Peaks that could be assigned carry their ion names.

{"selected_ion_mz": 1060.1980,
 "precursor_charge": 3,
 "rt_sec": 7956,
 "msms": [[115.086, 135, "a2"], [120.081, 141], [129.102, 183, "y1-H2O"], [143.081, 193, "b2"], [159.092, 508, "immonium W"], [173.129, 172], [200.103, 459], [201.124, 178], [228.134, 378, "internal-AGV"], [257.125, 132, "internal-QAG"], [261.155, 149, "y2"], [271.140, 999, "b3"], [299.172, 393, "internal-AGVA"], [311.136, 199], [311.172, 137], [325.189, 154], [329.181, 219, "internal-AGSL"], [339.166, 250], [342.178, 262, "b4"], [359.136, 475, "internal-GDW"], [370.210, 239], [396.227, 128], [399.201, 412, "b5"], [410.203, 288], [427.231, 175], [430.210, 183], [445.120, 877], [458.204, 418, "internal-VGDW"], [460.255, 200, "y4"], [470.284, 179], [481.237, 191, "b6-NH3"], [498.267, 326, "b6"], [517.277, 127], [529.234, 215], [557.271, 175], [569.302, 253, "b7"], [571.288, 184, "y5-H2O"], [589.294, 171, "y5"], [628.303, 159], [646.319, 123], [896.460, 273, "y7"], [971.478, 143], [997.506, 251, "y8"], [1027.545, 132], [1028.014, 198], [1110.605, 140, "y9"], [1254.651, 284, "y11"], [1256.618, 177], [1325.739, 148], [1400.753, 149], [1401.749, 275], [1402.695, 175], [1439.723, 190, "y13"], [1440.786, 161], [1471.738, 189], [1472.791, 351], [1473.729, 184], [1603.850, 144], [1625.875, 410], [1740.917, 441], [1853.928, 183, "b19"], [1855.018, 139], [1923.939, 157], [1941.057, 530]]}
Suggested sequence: AAQAGVAVGDWVLSIDGENAGSLTH(cam)IEAQNK
Posterior probability: 0.60
Could also be: AAQAGVAVGDWVLSIDGENAGSLTHIE(cam)AQNK - 0.10
Too few site-determining ions to place the modification firmly.

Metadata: This sample is of Homo sapiens origin. Recorded for this sample: material: umbilical artery; treatment: native (not decellularized). Protein cleavage by trypsin. The mass spectrometer used was LTQ, with HCD as the fragmentation method.